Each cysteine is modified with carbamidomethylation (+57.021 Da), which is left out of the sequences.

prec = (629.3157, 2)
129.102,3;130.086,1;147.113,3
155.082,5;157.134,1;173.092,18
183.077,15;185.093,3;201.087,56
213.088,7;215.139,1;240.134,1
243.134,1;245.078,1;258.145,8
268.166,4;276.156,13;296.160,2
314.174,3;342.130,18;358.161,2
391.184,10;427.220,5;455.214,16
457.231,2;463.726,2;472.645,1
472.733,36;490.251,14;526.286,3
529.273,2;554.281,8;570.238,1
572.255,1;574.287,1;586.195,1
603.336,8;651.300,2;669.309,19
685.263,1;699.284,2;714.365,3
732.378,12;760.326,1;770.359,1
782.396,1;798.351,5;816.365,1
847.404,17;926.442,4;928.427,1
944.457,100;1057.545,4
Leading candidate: EAIPDEIVDEK
Chance of being right: 0.99
Mods: none
Chemical formula: C54H88N12O22
What each peak is: 944.46 -> y8, 201.09 -> b2, 472.73 -> y8++, 669.31 -> internal PDEIVD, 173.09 -> a2, 342.13 -> internal PDE, 847.40 -> y7, 455.21 -> internal IPDE, 183.08 -> b2-H2O, 490.25 -> y4, 276.16 -> y2, 732.38 -> y6, 391.18 -> y3, 258.15 -> y2-H2O, 554.28 -> internal PDEIV, 603.34 -> y5, 213.09 -> internal PD, 1057.55 -> y9, 926.44 -> y8-H2O, 314.17 -> b3, 147.11 -> y1, 129.10 -> y1-H2O, 185.09 -> internal PD-CO, 714.37 -> y6-H2O, 463.73 -> y8-H2O++, 296.16 -> b3-H2O, 529.27 -> y9++, 358.16 -> internal DEI, 457.23 -> internal DEIV, 245.08 -> internal DE, 130.09 -> y1-NH3, 243.13 -> internal EI, 215.14 -> internal EI-CO

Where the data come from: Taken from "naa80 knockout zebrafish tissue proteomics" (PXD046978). The sample was sourced from Danio rerio. Zebrafish carrying CRISPR knockout alleles of naa80, the actin N-terminal acetyltransferase, were used to test whether Naa80 acetylates actins in vivo. Skeletal muscle, heart and gut from wild-type, heterozygous and homozygous (two allele) adult fish were analysed by shotgun proteomics to read actin N-terminal acetylation status. Experimental condition: material: gut; genotype: wild type. The peptides come from proteins digested with trypsin. How were the spectra acquired? On Orbitrap Exploris 480, using HCD.